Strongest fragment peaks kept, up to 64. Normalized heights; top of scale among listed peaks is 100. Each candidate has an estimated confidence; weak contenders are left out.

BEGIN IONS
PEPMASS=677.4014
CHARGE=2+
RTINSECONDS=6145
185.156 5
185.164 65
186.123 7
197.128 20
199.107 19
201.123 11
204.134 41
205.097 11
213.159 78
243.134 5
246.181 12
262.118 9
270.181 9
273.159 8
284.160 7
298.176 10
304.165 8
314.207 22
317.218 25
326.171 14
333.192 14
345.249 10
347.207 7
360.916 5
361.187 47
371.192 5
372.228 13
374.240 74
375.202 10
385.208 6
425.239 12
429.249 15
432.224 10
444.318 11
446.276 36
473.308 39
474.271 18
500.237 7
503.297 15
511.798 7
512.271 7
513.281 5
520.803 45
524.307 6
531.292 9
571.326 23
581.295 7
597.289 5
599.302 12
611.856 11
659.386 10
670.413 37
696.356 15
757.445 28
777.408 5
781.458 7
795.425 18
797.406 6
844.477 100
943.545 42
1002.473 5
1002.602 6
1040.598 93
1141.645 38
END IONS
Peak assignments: 246.18 [y2], 345.25 [y3], 444.32 [y4], 670.41 [y6], 757.45 [y7], 844.48 [y8], 943.55 [y9], 1040.60 [y10], 520.80 [y10++], 1141.65 [y11], 571.33 [y11++], 213.16 [b2], 314.21 [b3], 511.80 [y10-H2O++], 611.86 [y12-H2O++], 185.16 [a2], 197.13 [internal-PV], 199.11 [internal-TP], 201.12 [internal-VT], 284.16 [internal-PVS], 298.18 [internal-VTP], 326.17 [internal-PEV], 371.19 [internal-PVSS], 385.21 [internal-TPVS], 425.24 [internal-PEVV], 524.31 [internal-PEVVV], 597.29 [internal-PVSSPE]
Best hit: IVTPVSSPEVVVK (confident, 99%)
Modified residues: none; Formula: C62H108N14O19; Calculated mass: 1352.7915 Da; Mass error: -2.4 ppm; Matched intensity: 57%; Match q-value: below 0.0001; Protein match: Oxidoreductase, short-chain dehydrogenase/reductase family (CT0148, Q8KG22); Protein's organism: Chlorobaculum tepidum; Stretches of unproven order: I1-V2, P8-E9, V12-K13

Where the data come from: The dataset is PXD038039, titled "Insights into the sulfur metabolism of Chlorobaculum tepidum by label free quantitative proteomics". In terms of species, the sample is from Chlorobaculum tepidum TLS. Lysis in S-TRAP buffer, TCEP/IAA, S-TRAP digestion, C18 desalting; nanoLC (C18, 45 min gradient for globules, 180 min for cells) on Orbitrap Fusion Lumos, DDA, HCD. Sample details: material: whole cell lysate; time: 40 hours post incubation. The proteins underwent trypsin digestion. The data were collected using HCD fragmentation.